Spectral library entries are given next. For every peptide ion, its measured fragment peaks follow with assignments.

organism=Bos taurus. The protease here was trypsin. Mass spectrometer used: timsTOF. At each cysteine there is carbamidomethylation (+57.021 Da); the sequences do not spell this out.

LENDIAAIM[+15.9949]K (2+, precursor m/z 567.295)
243.13 → 14 b2
288.73 → 10
294.15 → 17 y2
295.14 → 11
314.14 → 12
332.17 → 10
365.73 → 13
402.74 → 12
407.23 → 31 y3
427.20 → 9
466.73 → 11
466.75 → 11
468.21 → 10
478.74 → 27
480.92 → 18
485.24 → 12
485.30 → 26
489.72 → 11
507.68 → 10
529.29 → 10
540.28 → 14
543.24 → 12
549.30 → 80 y5
557.29 → 22
597.25 → 9
662.39 → 24 y6
664.39 → 10
706.35 → 24
709.35 → 10 b7-H2O
713.42 → 22 y7-CH4SO
760.39 → 10 y7-NH3
777.42 → 12 y7
778.42 → 13
827.46 → 31 y8-CH4SO
886.42 → 35
891.46 → 100 y8
943.42 → 15
1002.49 → 12 y9-H2O
1020.50 → 10 y9
1031.48 → 10
Probability correct: 99%

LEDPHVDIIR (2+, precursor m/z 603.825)
235.12 → 3
334.19 → 4 PHV internal
350.17 → 3
352.16 → 2 HVD internal
358.16 → 3 b3
373.77 → 2
376.73 → 6 y6 2+
401.28 → 4 y3
441.70 → 3
461.17 → 2
474.25 → 3 y8-NH3 2+
516.31 → 25 y4
529.78 → 2
534.30 → 4
538.27 → 2 y9-H2O 2+
547.28 → 7 y9 2+
550.33 → 2
552.77 → 2
564.27 → 6 a5
574.26 → 3 b5-H2O
579.32 → 2
585.82 → 3
592.27 → 3 b5
615.38 → 35 y5
675.38 → 5 PHVDII internal
691.34 → 5 b6
706.37 → 2
752.44 → 51 y6
760.37 → 2
806.36 → 5 b7
832.46 → 3 y7-NH3
849.49 → 100 y7
850.48 → 6
964.51 → 26
964.53 → 5 y8
1076.55 → 5 y9-NH3
1093.55 → 6
1093.57 → 3 y9
1096.56 → 2
1206.64 → 93 prec
Probability correct: 99%

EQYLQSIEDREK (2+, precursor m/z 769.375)
258.11 → 4 b2
258.11 → 4
375.17 → 2
403.16 → 6 b3-H2O
421.16 → 1
421.17 → 2 b3
432.25 → 3 y3
475.22 → 1
502.75 → 3 y8 2+
516.24 → 3 b4-H2O
534.25 → 2 b4
547.28 → 4 y4
551.27 → 2
559.29 → 1 y9 2+
576.64 → 2
596.69 → 1
601.28 → 2
641.32 → 3
665.56 → 2
676.32 → 9 y5
687.81 → 1 b11-NH3 2+
696.34 → 2 y11-NH3 2+
702.30 → 1
731.33 → 5 b6-H2O
732.30 → 2
748.35 → 2
789.41 → 6 y6
800.38 → 2
826.41 → 2
859.42 → 3 y7-NH3
876.44 → 15 y7
987.48 → 7 y8-NH3
1004.50 → 14 y8
1005.47 → 2
1117.58 → 6 y9
1280.64 → 4 y10
1391.63 → 1 b11
1502.71 → 6
1519.73 → 28
1537.74 → 100 prec
Probability correct: 99%

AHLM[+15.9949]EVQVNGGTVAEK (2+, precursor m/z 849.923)
322.18 → 9 b3
347.18 → 5
347.19 → 5 y3
395.99 → 1
446.26 → 2 y4
462.24 → 1
470.22 → 3
506.27 → 2
548.31 → 2
586.29 → 4
598.26 → 4 b5
612.25 → 2
618.80 → 2
619.30 → 2
634.34 → 1
659.34 → 1
661.34 → 2 y7
669.33 → 1
697.34 → 4 b6
699.34 → 2
716.37 → 2
743.36 → 2
745.88 → 2 y14 2+
775.39 → 5 y8
791.35 → 2
800.89 → 2
825.39 → 1 b7
833.40 → 4
840.92 → 2 prec-H2O 2+
841.92 → 2
843.34 → 1
851.71 → 2
896.46 → 3 a8
924.46 → 4 b8
1003.54 → 2
1103.60 → 2
1230.61 → 1 y12
1253.58 → 1 b12
1634.85 → 8
1698.84 → 100 prec
Probability correct: 99%

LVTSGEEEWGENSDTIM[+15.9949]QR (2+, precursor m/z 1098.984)
303.18 → 2 y2
425.15 → 1
450.21 → 4 y3
504.21 → 1
554.28 → 1
563.30 → 1 y4
633.24 → 1
654.33 → 1
664.34 → 6 y5
783.30 → 1
827.37 → 2 b8-H2O
845.39 → 4 b8
866.39 → 1 y7
867.38 → 2
943.90 → 1
980.44 → 5 y8
984.92 → 1
1003.48 → 1
1013.46 → 3 b9-H2O
1031.45 → 5 b9
1042.45 → 1 y18 2+
1043.43 → 1
1068.93 → 2
1166.51 → 3 y10
1168.51 → 1
1218.54 → 2
1352.60 → 2 y11
1984.82 → 5 y17
2177.95 → 6
2181.92 → 3
2196.96 → 100 prec
Probability correct: 99%